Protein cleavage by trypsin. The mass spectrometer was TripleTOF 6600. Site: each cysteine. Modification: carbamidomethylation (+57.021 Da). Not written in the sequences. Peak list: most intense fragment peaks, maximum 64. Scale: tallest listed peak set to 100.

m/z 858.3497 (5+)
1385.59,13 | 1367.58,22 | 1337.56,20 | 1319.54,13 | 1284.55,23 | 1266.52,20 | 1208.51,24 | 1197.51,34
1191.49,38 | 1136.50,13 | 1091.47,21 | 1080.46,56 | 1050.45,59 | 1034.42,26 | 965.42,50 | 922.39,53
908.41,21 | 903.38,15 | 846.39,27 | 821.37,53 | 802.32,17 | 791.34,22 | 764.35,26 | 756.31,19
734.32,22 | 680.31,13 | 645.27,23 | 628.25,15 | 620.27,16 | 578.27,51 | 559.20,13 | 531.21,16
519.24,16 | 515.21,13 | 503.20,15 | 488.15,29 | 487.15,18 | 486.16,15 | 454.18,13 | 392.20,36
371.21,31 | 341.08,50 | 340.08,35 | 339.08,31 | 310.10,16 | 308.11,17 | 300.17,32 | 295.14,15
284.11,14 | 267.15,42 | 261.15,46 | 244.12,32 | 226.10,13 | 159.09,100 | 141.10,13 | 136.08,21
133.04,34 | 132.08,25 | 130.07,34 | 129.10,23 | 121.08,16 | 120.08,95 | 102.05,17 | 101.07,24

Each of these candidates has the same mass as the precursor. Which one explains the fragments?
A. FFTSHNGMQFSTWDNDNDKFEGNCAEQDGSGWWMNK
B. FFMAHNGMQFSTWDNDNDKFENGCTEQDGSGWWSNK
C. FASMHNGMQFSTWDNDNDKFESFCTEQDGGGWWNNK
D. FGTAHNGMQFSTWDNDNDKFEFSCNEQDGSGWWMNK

A (FFTSHNGMQFSTWDNDNDKFEGNCAEQDGSGWWMNK).

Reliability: confident
Assignments: 261.15: y_2 +NK, 392.20: y_3 +M, 578.27: y_4 +W, 764.35: y_5 +W, 821.37: y_6 +G, 908.41: y_7 +S, 965.42: y_8 +G, 1080.46: y_9 +D, 1208.51: y_10 +Q, 1337.56: y_11 +E, 295.14: b_2 +FF, 734.32: b_6, 791.34: b_7 +G, 922.39: b_8 +M, 1050.45: b_9 +Q, 1197.51: b_10 +F, 1284.55: b_11 +S, 1385.59: b_12 +T, 129.10: y_1-H2O, 1191.49: y_10-NH3, 1319.54: y_11-H2O, 1266.52: b_11-H2O, 1367.58: b_12-H2O, 267.15: a_2, 101.07: imm Q, 102.05: imm E, 120.08: imm F, 133.04: imm C(cam), 159.09: imm W, 121.08: imm F+i